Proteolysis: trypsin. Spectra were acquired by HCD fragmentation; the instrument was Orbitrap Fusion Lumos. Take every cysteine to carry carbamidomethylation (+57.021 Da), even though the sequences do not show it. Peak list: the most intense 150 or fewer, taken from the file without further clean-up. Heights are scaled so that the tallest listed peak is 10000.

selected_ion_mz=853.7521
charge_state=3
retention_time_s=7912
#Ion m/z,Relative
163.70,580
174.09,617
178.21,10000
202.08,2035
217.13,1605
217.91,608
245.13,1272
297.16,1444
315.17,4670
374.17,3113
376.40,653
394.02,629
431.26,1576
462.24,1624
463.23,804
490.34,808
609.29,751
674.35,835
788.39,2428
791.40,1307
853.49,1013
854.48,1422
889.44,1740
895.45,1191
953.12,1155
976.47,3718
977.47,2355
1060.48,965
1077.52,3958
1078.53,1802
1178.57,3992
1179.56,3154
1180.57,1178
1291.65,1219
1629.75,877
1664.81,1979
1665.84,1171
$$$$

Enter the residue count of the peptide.
Its length is 23 residues.

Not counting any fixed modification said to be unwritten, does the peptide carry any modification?
None.

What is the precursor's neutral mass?
A neutral mass of 2558.234 Da follows from (m/z − 1.00728) × 3.

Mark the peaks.
- y4, 431.26
- y6, 674.35
- y7, 788.39
- y8, 889.44
- y9, 976.47
- y10, 1077.52
- y11, 1178.57
- y12, 1291.65
- y15, 1664.81
- b2, 202.08
- b3, 315.17
- b4, 462.24
- b8, 895.45
- y10-NH3, 1060.48
- b3-H2O, 297.16
- a2, 174.09
- int PF-CO, 217.13
- int PF, 245.13
- int PFE, 374.17
- y9 isotope, 977.47
- y10 isotope, 1078.53
- y11 isotope, 1179.56
- y11 2nd isotope, 1180.57

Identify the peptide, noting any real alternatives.
NSLFFSAQPFEITTSTNNEGNLK [0.99]

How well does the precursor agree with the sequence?
The error is +2.2 ppm, given a calculated m/z of 853.7502.

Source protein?
Apolipoprotein B-100 (APOB, F7CEU1), residues 3031 to 3053; it is shared, with other genes numbering 1.